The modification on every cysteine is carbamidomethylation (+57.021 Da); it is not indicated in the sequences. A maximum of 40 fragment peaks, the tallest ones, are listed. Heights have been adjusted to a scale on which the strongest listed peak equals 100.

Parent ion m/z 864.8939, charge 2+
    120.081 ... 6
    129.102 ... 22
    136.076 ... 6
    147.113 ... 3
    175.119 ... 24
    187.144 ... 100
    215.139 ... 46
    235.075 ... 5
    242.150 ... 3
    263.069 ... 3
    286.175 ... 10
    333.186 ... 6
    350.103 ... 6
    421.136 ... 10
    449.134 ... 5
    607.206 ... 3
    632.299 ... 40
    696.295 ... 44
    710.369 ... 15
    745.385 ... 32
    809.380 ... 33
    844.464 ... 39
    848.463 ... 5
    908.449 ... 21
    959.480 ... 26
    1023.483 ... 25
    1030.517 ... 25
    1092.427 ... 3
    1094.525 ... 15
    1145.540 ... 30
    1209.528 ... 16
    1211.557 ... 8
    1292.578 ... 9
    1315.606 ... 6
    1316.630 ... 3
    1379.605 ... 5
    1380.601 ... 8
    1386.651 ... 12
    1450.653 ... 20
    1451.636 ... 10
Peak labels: y1 = 175.119, y3 = 333.186, y6 = 696.295, y7 = 809.380, y8 = 908.449, y9 = 1023.483, y10 = 1094.525, y11 = 1209.528, b2 = 215.139, b3 = 286.175, y6-CH4SO = 632.299, y7-CH4SO = 745.385, y9-CH4SO = 959.480, y10-CH4SO = 1030.517, y11-CH4SO = 1145.540, y12-CH4SO = 1292.578, y13-CH4SO = 1379.605, y14-CH4SO = 1450.653, a2 = 187.144, int(SM[Oxidation]) = 235.075, int(M[Oxidation]D) = 263.069, int(SM[Oxidation]D) = 350.103, int(ASM[Oxidation]D) = 421.136, int(M[Oxidation]DAD) = 449.134, y13-CH4SO 13C = 1380.601
Rank 1: TIASM[Oxidation]DADVISM[Oxidation]EASR
Certainty: 99%
Modified residues: oxidation on M5 and oxidation on M12
Formula: C68H117N19O29S2
Calculated mass: 1727.7706 Da
Precursor mass error: +1.5 ppm
Share of listed intensity explained: 80%
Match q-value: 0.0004
From protein: 5-methyltetrahydropteroyltriglutamate--homocysteine S-methyltransferase (LMXM_30_0010, E9B1E9)
Residues: 667-682
Order not shown by the fragments: T1-I2, S4-M5, S11-E13, A14-S15

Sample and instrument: The sample was taken from Leishmania mexicana MHOM/GT/2001/U1103. The study defines the protein composition of the Leishmania mexicana promastigote flagellum. Promastigotes were deflagellated by calcium shock and mechanical shearing; isolated flagella and deflagellated cell bodies were each split into detergent-soluble and detergent-insoluble fractions, and the four fractions were compared by label-free spectral index quantitation (SINQ) to find proteins enriched in each. The sample: run type: fraction series; time: promastigote stage; material: deflagellated cell bodies; extract: detergent-soluble (1% octylglucoside supernatant); fraction: gel slice 3. Digested with trypsin. Instrument | Q Exactive.